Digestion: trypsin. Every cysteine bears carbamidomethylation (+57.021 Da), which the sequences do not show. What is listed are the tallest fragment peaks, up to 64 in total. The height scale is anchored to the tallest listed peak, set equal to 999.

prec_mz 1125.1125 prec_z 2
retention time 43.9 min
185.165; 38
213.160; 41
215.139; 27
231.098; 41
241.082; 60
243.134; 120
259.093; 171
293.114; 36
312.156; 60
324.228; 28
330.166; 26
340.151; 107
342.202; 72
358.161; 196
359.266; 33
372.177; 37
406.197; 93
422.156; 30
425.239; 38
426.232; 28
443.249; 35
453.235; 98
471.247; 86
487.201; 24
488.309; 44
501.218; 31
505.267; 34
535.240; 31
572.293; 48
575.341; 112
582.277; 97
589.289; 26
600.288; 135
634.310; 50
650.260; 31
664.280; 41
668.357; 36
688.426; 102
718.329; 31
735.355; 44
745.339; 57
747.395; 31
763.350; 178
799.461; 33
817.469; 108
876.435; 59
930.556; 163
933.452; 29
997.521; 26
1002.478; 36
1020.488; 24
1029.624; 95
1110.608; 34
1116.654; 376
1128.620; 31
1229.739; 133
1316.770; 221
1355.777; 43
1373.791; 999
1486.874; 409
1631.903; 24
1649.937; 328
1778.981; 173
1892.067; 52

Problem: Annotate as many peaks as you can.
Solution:
mz,ion
359.266,y3
488.309,y4
575.341,y5
688.426,y6
817.469,y7
930.556,y8
1029.624,y9
1116.654,y10
1229.739,y11
1316.770,y12
1373.791,y13
1486.874,y14
1649.937,y15
1778.981,y16
1892.067,y17
259.093,b2
358.161,b3
471.247,b4
600.288,b5
763.350,b6
876.435,b7
933.452,b8
1020.488,b9
799.461,y7-H2O
1355.777,y13-H2O
241.082,b2-H2O
340.151,b3-H2O
453.235,b4-H2O
582.277,b5-H2O
745.339,b6-H2O
1002.478,b9-H2O
231.098,a2
330.166,a3
443.249,a4
572.293,a5
735.355,a6
185.165,int(VL-CO)
213.160,int(VL)
215.139,int(LE-CO)
243.134,int(LE)
293.114,int(EY)
342.202,int(EVL)
406.197,int(LEY)
505.267,int(VLEY)

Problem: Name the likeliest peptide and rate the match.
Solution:
1) EEVLEYIGSLSVLELSELVK	near certain, 99%

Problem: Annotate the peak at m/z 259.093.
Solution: That's b2 at m/z 259.093, in other words the first 2 residues (EE), charge 1+.

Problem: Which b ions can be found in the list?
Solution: b2, b3, b4, b5, b6, b7, b8 and b9.